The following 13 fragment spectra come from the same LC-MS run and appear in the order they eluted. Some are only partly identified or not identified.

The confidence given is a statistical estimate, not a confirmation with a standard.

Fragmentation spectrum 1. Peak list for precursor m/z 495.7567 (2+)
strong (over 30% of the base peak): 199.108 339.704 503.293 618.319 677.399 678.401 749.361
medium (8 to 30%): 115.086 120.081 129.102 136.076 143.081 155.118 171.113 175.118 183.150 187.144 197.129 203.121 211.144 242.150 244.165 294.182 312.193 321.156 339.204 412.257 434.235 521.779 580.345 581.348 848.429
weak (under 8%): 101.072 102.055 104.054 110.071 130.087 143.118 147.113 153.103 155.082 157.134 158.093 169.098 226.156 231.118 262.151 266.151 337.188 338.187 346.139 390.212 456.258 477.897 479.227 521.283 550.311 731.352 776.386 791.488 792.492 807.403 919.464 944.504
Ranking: {"AAVMDLQSR": 0.99}
Fragment ions: 101.072 (imm. Q), 104.054 (imm. M), 115.086 (a2), 143.081 (b2), 158.093 (y1-NH3), 175.118 (y1), 242.150 (b3), 262.151 (y2), 390.212 (y3), 503.293 (y4), 618.319 (y5), 731.352 (y6-H2O), 749.361 (y6), 848.429 (y7), 919.464 (y8)

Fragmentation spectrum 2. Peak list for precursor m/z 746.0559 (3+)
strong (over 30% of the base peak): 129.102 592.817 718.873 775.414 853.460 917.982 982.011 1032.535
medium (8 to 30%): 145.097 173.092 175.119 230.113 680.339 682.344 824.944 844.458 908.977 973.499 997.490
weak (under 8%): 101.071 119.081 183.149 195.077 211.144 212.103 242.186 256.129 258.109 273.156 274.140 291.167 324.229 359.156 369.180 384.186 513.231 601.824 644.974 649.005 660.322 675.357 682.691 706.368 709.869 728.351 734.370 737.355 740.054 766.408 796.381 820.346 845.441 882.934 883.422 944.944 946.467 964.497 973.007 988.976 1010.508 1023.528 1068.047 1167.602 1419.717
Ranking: {"TATQEGVISFW[+15.9949]RGNTANVIR": 0.70}
Fragment ions: 101.071 (imm. Q), 145.097 (a2), 173.092 (b2), 175.119 (y1), 212.103 (int. TQ-H2O), 230.113 (int. TQ), 256.129 (b3-H2O), 258.109 (int. QE), 274.140 (b3), 359.156 (int. TQE), 384.186 (b4-H2O), 513.231 (b5-H2O), 592.817 (y10-H2O 2+), 601.824 (y10 2+), 675.357 (y11 2+), 709.869 (y12-H2O 2+), 718.873 (y12 2+), 740.054 (precursor-H2O 3+), 766.408 (y13-H2O 2+), 775.414 (y13 2+), 824.944 (y14 2+), 844.458 (y8), 853.460 (y15 2+), 908.977 (y16-H2O 2+), 917.982 (y16 2+), 973.007 (y17-H2O 2+), 973.499 (y17-NH3 2+), 982.011 (y17 2+), 1023.528 (y18-H2O 2+), 1032.535 (y18 2+), 1068.047 (y19 2+), 1419.717 (y12-NH3)

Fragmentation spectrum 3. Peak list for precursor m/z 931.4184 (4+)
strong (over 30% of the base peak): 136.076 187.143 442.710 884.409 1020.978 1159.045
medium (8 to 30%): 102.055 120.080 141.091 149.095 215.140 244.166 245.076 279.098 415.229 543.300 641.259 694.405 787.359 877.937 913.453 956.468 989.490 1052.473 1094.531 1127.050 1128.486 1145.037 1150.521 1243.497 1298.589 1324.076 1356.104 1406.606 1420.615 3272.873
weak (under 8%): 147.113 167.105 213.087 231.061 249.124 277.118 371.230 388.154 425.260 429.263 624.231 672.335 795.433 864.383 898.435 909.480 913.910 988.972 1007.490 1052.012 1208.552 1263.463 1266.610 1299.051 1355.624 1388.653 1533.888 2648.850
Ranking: {"TLVGVSHTNE[+14.0157]EVRNM[+15.9949]AE[+14.0157]EFEYDDEPDEQGNPK": 0.15, "TLVGVSHTNE[+14.0157]E[+14.0157]VRNM[+15.9949]AEEFEYDDEPDEQGNPK": 0.15, "TLVGVSHTNEE[+14.0157]VRNM[+15.9949]AE[+14.0157]EFEYDDEPDEQGNPK": 0.15, "TLVGVSHTNEEVR[+14.0157]NM[+15.9949]AE[+14.0157]EFEYDDEPDEQGNPK": 0.10}
Fragment ions (best match): 102.055 (imm. E), 120.080 (imm. F), 136.076 (imm. Y), 147.113 (y1), 187.143 (a2), 213.087 (int. PD), 215.140 (b2), 231.061 (int. DD), 244.166 (y2), 245.076 (int. DE), 249.124 (int. EF-CO), 277.118 (int. EF), 279.098 (int. YD), 371.230 (b4), 415.229 (y4), 442.710 (y8 2+), 641.259 (int. PDEQGN), 672.335 (y6), 787.359 (y7), 795.433 (b8), 884.409 (y8), 909.480 (b9), 956.468 (b17 2+), 1020.978 (b18 2+), 1094.531 (b19 2+), 1128.486 (y10), 1150.521 (b20-NH3 2+), 1159.045 (b20 2+), 1243.497 (y11)

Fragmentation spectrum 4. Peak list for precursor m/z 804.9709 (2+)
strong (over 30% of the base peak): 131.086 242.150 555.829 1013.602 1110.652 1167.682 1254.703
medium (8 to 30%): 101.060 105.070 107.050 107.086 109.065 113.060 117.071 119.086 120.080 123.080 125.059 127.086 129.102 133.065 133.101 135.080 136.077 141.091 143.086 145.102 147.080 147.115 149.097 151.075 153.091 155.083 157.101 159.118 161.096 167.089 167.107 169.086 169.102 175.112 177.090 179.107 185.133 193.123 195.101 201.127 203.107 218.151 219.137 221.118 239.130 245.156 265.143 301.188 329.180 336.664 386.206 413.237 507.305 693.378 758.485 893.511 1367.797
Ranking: {"GAILSGPPGTGK[+27.9949]TLLAK": 0.85}
Fragment ions: 127.086 (int. GP-CO), 129.102 (y1-H2O), 147.115 (y1), 155.083 (int. GP), 201.127 (y2-NH3), 218.151 (y2), 242.150 (b3), 507.305 (y10 2+), 555.829 (y11 2+), 758.485 (y7), 1013.602 (y10), 1110.652 (y11), 1167.682 (y12), 1254.703 (y13), 1367.797 (y14)

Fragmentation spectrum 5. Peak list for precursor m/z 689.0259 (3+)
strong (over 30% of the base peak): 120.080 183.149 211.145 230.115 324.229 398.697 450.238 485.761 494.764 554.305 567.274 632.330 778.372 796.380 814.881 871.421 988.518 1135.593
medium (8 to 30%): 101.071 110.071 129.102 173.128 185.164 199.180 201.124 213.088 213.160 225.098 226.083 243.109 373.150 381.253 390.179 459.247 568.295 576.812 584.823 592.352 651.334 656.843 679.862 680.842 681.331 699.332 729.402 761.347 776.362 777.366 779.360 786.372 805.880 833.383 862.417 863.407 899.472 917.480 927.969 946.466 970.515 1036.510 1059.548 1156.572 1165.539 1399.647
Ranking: {"IPLLGPTLED[-18.0106]HTPPEDKPN": 0.15, "IPLLGPT[-18.0106]LEDHTPPEDKPN": 0.10, "IPLLGPTLE[-18.0106]DHTPPEDKPN": 0.10}
Fragment ions (best match): 110.071 (imm. H), 183.149 (a2), 211.145 (b2), 213.088 (y2-NH3), 230.115 (y2), 324.229 (b3), 381.253 (int. PLLG), 390.179 (y7-NH3 2+), 398.697 (y7 2+), 567.274 (int. PPEDK), 584.823 (b11 2+), 651.334 (y18 3+), 699.332 (y6), 777.366 (y14-H2O 2+), 778.372 (y7-H2O), 779.360 (y7-NH3), 786.372 (y14 2+), 796.380 (y7), 805.880 (y15-H2O 2+), 814.881 (y15 2+), 862.417 (y16-H2O 2+), 871.421 (y16 2+), 927.969 (y17 2+)

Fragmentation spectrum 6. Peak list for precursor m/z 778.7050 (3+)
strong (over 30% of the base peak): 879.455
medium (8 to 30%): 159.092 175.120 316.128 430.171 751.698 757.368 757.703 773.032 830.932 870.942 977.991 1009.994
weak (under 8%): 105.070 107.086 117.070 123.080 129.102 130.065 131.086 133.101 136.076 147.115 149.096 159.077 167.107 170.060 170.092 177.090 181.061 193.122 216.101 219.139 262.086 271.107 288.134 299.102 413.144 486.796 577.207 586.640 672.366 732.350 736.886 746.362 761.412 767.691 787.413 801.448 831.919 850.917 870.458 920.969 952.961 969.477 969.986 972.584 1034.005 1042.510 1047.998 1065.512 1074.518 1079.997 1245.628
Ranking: {"WENMPSTEQQDIVSK[+57.0215]LSER": 0.30}
Fragment ions: 159.092 (imm. W), 175.120 (y1), 288.134 (a2), 316.128 (b2), 413.144 (b3-NH3), 430.171 (b3), 672.366 (y5-NH3), 773.032 (precursor-NH3 3+), 952.961 (y16 2+), 1009.994 (y17 2+), 1065.512 (y18-H2O 2+), 1074.518 (y18 2+)

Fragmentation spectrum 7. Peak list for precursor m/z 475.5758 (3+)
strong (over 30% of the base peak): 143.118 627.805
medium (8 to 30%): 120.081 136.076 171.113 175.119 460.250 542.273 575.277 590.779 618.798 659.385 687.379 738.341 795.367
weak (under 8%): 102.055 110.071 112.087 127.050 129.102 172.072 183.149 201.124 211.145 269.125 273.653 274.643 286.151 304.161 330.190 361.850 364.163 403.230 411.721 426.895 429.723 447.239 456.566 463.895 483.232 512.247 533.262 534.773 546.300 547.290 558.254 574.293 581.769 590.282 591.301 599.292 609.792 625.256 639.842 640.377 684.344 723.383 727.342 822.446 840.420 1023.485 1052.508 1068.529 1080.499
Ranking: no confident match

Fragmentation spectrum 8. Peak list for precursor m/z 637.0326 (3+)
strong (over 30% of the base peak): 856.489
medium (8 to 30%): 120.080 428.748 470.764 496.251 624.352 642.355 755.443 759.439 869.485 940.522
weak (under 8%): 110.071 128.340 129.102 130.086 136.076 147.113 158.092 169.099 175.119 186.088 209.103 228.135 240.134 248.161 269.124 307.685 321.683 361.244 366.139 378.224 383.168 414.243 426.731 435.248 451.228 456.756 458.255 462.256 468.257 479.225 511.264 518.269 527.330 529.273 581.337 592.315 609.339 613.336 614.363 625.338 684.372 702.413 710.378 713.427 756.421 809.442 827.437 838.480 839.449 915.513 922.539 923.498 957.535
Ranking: {"AK[+57.0215]ANSIINAIPGNNILTK": 0.55, "[+57.0215]-AKANSIINAIPGNNILTK": 0.15}
Fragment ions (best match): 120.080 (b2-H2O 2+), 129.102 (y1-H2O), 130.086 (y1-NH3), 147.113 (y1), 158.092 (int. AN-CO), 186.088 (int. AN), 228.135 (int. IN), 240.134 (b2-NH3), 248.161 (y2), 269.124 (int. PGN), 321.683 (b6 2+), 361.244 (y3), 378.224 (b7 2+), 383.168 (int. PGNN), 426.731 (b8-NH3 2+), 428.748 (y8 2+), 435.248 (b8 2+), 470.764 (b9 2+), 496.251 (int. PGNNI), 511.264 (b5-H2O), 529.273 (b5), 609.339 (int. PGNNIL), 614.363 (a6), 624.352 (b6-H2O), 642.355 (b6), 702.413 (y6), 755.443 (b7), 759.439 (y7), 838.480 (y8-H2O), 856.489 (y8), 869.485 (b8), 923.498 (b9-NH3), 940.522 (b9)

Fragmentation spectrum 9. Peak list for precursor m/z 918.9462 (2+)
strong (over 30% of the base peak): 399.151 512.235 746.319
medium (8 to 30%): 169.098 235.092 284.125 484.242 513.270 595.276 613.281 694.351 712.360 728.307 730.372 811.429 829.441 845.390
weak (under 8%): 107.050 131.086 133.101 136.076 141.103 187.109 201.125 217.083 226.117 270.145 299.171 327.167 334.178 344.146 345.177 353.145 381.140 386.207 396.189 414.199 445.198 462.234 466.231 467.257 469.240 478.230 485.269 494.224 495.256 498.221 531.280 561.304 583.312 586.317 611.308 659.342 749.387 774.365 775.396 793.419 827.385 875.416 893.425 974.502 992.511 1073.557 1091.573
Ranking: {"GSVTSVQAVYVPADDLTD": 0.90}
Fragment ions: 136.076 (imm. Y), 141.103 (int. PA-CO), 169.098 (int. PA), 187.109 (int. SV), 201.125 (int. VT), 217.083 (y2-H2O), 226.117 (b3-H2O), 235.092 (y2), 284.125 (int. PAD), 299.171 (int. VQA), 327.167 (b4-H2O), 334.178 (int. AVY), 344.146 (int. DDL), 345.177 (b4), 386.207 (int. SVQA), 399.151 (int. PADD), 414.199 (b5-H2O), 445.198 (y4-H2O), 462.234 (int. QAVY), 512.235 (int. PADDL), 513.270 (b6-H2O), 531.280 (b6), 613.281 (int. PADDLT), 659.342 (b7), 712.360 (b8-H2O), 728.307 (y7-H2O), 730.372 (b8), 746.319 (y7), 811.429 (b9-H2O), 827.385 (y8-H2O), 829.441 (b9), 845.390 (y8), 974.502 (b10-H2O), 992.511 (b10), 1073.557 (b11-H2O), 1091.573 (b11)

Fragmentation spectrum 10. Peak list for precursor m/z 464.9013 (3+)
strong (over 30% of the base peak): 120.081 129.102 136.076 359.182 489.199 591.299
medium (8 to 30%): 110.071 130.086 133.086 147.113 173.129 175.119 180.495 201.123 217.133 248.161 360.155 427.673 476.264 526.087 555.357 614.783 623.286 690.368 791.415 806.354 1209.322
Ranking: {"PFDELTVDDLTK": 0.99}
Fragment ions: 120.081 (imm. F), 129.102 (y1-H2O), 130.086 (y1-NH3), 147.113 (y1), 173.129 (int. TV-CO), 201.123 (int. TV), 217.133 (a2), 248.161 (y2), 360.155 (b3), 489.199 (b4), 591.299 (y5), 690.368 (y6), 791.415 (y7)

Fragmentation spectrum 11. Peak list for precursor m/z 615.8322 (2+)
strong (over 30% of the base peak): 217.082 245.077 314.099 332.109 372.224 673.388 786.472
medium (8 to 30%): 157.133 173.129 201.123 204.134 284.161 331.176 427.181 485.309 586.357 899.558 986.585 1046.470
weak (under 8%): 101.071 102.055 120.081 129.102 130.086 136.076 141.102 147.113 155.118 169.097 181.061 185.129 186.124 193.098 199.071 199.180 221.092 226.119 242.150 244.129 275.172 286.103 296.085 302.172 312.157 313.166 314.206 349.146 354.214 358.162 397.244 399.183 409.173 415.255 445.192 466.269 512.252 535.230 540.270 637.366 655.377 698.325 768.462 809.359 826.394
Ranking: {"DESLLSTLPAGK": 0.99}
Fragment ions: 102.055 (imm. E), 129.102 (y1-H2O), 130.086 (y1-NH3), 141.102 (int. PA-CO), 147.113 (y1), 169.097 (int. PA), 173.129 (int. SL-CO), 186.124 (y2-H2O), 201.123 (int. SL), 204.134 (y2), 217.082 (a2), 226.119 (int. PAG), 245.077 (b2), 275.172 (y3), 284.161 (int. LST-H2O), 302.172 (int. LST), 314.099 (b3-H2O), 314.206 (int. SLL), 332.109 (b3), 354.214 (y4-H2O), 372.224 (y4), 415.255 (int. LLST), 427.181 (b4-H2O), 445.192 (b4), 485.309 (y5), 540.270 (b5-H2O), 586.357 (y6), 655.377 (y7-H2O), 673.388 (y7), 768.462 (y8-H2O), 786.472 (y8), 899.558 (y9), 986.585 (y10)

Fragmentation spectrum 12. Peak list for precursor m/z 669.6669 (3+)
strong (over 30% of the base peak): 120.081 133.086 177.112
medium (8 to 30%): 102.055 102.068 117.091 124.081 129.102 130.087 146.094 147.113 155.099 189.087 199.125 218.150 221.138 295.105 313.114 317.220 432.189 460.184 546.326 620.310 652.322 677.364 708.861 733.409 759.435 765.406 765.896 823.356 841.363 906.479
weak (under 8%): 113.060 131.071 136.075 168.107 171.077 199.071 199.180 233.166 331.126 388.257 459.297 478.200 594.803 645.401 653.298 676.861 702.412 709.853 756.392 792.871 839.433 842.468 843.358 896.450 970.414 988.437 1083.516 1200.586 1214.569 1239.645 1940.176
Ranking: {"ESNFLIDFLM[+15.9949]GGVSAAVAK and a sodium ion in place of a proton (+21.982 Da), position not fixed by the fragments": 0.90}
Fragment ions: 102.055 (a1), 120.081 (imm. F), 129.102 (y1-H2O), 130.087 (y1-NH3), 147.113 (y1), 189.087 (a2), 199.071 (b2-H2O), 218.150 (y2), 313.114 (b3-H2O), 317.220 (y3), 331.126 (b3), 388.257 (y4), 459.297 (y5), 460.184 (b4-H2O), 478.200 (b4), 546.326 (y6), 645.401 (y7), 652.322 (y13 2+), 676.861 (y14-CH4SO 2+), 677.364 (y14-CH4SO 2+ isotope), 702.412 (y8), 708.861 (y14 2+), 733.409 (y15-CH4SO 2+), 756.392 (y15-H2O 2+), 759.435 (y9), 765.406 (y15 2+), 823.356 (b7-H2O), 841.363 (b7), 906.479 (y10), 970.414 (b8-H2O), 988.437 (b8), 1083.516 (b9-H2O), 1239.645 (y13-CH4SO)

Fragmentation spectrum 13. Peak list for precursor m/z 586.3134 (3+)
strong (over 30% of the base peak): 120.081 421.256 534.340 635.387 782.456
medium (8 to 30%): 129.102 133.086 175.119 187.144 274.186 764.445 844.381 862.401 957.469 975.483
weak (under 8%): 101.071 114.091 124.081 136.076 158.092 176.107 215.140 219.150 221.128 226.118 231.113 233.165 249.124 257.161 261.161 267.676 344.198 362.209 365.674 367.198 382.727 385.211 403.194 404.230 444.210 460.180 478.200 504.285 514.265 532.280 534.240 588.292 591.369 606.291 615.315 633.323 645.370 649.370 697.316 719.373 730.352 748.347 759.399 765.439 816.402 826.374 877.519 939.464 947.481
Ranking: {"[+27.9949]-LDKFTDGGLFTLFVR": 0.80, "LDK[+27.9949]FTDGGLFTLFVR": 0.10}
Fragment ions (best match): 114.091 (a1), 120.081 (imm. F), 158.092 (y1-NH3), 175.119 (y1), 187.144 (int. TL-CO), 215.140 (int. TL), 221.128 (int. FT-CO), 231.113 (int. FT-H2O), 233.165 (int. LF-CO), 249.124 (int. FT), 257.161 (y2-NH3), 261.161 (int. LF), 267.676 (y4 2+), 274.186 (y2), 344.198 (int. LFT-H2O), 362.209 (int. LFT), 365.674 (b6-H2O 2+), 367.198 (b3-H2O), 382.727 (y6-H2O 2+), 385.211 (b3), 403.194 (b7 2+), 404.230 (y3-NH3), 421.256 (y3), 504.285 (a4), 514.265 (b4-H2O), 532.280 (b4), 534.340 (y4), 615.315 (b5-H2O), 633.323 (b5), 635.387 (y5), 730.352 (b6-H2O), 748.347 (b6), 764.445 (y6-H2O), 765.439 (y6-NH3), 782.456 (y6), 844.381 (b8-H2O), 862.401 (b8), 877.519 (y7-H2O), 947.481 (a9), 957.469 (b9-H2O), 975.483 (b9)

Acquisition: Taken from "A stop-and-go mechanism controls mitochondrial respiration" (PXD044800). Organism of origin: Saccharomyces cerevisiae. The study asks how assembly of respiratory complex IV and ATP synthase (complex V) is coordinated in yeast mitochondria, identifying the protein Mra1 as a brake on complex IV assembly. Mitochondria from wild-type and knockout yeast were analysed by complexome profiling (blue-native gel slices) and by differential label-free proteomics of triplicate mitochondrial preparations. Recorded for this sample: material: mitochondria. Proteins were cut into peptides with trypsin. Mass spectrometer used: Orbitrap Exploris 480.